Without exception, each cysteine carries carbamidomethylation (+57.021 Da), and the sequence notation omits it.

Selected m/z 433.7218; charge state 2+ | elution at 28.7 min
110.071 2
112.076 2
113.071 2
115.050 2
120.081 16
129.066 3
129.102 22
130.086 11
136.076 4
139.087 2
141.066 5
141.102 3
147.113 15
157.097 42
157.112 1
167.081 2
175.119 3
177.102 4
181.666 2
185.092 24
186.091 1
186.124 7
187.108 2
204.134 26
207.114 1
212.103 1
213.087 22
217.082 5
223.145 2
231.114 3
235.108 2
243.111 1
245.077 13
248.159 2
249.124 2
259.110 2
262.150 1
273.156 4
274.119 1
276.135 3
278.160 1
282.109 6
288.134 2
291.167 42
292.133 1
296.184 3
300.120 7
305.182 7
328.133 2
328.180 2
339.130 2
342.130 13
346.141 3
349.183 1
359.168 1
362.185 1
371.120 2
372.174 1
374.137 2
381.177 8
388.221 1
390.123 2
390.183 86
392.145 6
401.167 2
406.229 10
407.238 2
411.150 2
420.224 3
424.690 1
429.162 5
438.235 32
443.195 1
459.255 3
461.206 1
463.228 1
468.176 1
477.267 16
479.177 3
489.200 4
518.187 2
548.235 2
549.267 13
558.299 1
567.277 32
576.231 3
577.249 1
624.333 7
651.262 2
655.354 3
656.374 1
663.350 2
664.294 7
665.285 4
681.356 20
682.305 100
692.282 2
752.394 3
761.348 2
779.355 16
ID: GGAGFATGTK (confidence 0.99)
Modified residues: none
Chemical formula: C37H59N11O13
Explained intensity: 30%
Cleavages seen: 8 of 9
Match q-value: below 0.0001
Taxon: Mycobacterium tuberculosis
Annotated peaks: 115.050 is b2; 120.081 is imm. F; 129.102 is y1-H2O; 130.086 is y1-NH3; 147.113 is y1; 186.091 is b3; 243.111 is b4; 248.159 is y2; 276.135 is internal AGF; 305.182 is y3; 362.185 is a5; 372.174 is b5-H2O; 388.221 is y4-H2O; 390.183 is b5; 406.229 is y4; 459.255 is y5-H2O; 461.206 is b6; 477.267 is y5; 624.333 is y6; 663.350 is y7-H2O; 681.356 is y7; 752.394 is y8
Apparently also in the isolation window: SPDEFSGK (2+, m/z 433.70): 185.092 is b2; 204.134 is y2; 291.167 is y3; 300.120 is b3; 429.162 is b4; 438.235 is y4; 567.277 is y5; 576.231 is b5; 682.305 is y6; 779.355 is y7

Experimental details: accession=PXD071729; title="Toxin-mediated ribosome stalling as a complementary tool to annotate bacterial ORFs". Derived from Mycobacterium tuberculosis H37Rv. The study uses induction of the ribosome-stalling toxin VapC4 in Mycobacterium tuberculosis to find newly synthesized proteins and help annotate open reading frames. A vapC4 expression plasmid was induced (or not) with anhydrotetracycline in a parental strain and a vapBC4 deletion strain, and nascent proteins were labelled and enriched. The protein sample was treated with trypsin for digestion. Instrument = Orbitrap Eclipse.